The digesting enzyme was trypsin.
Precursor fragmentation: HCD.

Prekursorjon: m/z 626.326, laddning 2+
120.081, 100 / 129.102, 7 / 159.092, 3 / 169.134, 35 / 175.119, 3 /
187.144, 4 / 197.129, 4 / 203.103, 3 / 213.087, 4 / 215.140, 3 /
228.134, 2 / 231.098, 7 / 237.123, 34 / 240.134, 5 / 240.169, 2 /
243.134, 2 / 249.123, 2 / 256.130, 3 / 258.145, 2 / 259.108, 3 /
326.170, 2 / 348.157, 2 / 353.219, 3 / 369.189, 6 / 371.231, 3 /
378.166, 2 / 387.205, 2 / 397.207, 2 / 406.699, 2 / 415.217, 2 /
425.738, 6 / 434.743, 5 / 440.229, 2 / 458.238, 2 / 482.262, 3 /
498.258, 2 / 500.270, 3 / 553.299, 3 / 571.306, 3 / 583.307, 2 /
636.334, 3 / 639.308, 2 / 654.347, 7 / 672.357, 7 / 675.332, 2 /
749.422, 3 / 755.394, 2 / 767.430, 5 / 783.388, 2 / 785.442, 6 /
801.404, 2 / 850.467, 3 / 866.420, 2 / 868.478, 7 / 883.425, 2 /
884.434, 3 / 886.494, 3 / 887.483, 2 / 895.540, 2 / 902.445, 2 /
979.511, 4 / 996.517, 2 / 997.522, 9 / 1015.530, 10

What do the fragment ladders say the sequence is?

Precursor: m/z 626.326; charge: 2+; neutral mass: 1250.637 Da.

Start at 1.007 (a proton) and follow the b series from the N-terminus:
b2 258.145: +257.138 = perhaps E + K, or R + T (order unknown)
b3 371.231: +113.086 = L/I
b4 500.270: +129.039 = E
b5 571.306: +71.036 = A
b6 672.357: +101.051 = T
b7 785.442: +113.085 = L/I
b8 886.494: +101.052 = T
b9 1015.530: +129.036 = E
Remaining mass between the last b ion and MH+ - H2O: 218.10 = perhaps A + F (order unknown)

Putting the steps together: <257.138>LEATLTE<218.10>. This is not a full sequence. L is written for L/I.

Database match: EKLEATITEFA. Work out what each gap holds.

Gap 257.138 -> EK (257.138)
Gap 218.10 -> FA (218.106)
The peptide's calculated mass is 1250.639 Da.

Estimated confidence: secure
Matched peaks: imm(F) = 120.081, int TI-CO = 187.144, int TI-H2O = 197.129, int TE-CO = 203.103, int TE-H2O = 213.087, int TI = 215.140, int TE = 231.098, y2 = 237.123, b2-H2O = 240.134, int LE = 243.134, b2 = 258.145, y3-H2O = 348.157, b3-H2O = 353.219, b3 = 371.231, int TEF = 378.166, int LEAT = 415.217, b8-H2O++ = 434.743, b4-H2O = 482.262, b4 = 500.270, b5-H2O = 553.299, b5 = 571.306, b6-H2O = 654.347, b6 = 672.357, b7-H2O = 767.430, b7 = 785.442, b8-H2O = 868.478, b8 = 886.494, b9-H2O = 997.522, b9 = 1015.530